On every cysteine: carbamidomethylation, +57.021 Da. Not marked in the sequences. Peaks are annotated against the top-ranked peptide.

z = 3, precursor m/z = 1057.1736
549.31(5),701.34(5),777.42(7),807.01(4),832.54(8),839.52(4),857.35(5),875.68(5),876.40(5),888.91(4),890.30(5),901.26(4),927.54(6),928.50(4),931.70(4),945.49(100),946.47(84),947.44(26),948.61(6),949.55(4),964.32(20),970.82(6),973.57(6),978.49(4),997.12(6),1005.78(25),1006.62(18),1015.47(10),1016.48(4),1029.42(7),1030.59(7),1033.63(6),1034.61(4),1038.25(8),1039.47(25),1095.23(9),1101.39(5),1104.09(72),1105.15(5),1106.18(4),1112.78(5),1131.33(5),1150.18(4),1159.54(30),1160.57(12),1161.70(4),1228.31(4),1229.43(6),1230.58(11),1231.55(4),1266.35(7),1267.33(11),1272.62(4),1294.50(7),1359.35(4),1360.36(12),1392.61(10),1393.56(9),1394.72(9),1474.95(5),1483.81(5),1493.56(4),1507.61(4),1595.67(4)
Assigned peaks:
- 777.42: y7
- 945.49: y9 +PA
- 1159.54: y11 +TL
- 1272.62: y12 +L
- 857.35: b8
- 1229.43: b12
- 1392.61: b13 +Y
- 1493.56: b14 +T
- 1005.78: b19++
- 1483.81: b28++
- 832.54: b16-H2O++
- 1104.09: b21-H2O++
- 1160.57: y11 iso1
- 1393.56: b13 iso1
First choice: NFPPSQDASGDLYTTSSQ(+0.98)LTLPATQCLAGK (confidence 45%); or NFPPSQDASGDLYTTSSQLTLPATQCLAGK at M+1 (confidence 10%); or N(+0.98)FPPSQDASGDLYTTSSQLTLPATQCLAGK (confidence 5%); or NFPPSQ(+0.98)DASGDLYTTSSQLTLPATQCLAGK (confidence 5%); or other (confidence 35%)
Measured neutral mass: 3168.499 Da

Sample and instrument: Sample species: Homo sapiens. Conditions of this sample: method: Orbitrap Fusion Lumos, trypsin digest, CID. Enzyme used for proteolysis: trypsin. Precursors were fragmented using CID. Fragment masses are of low resolution, good to about 0.5 m/z.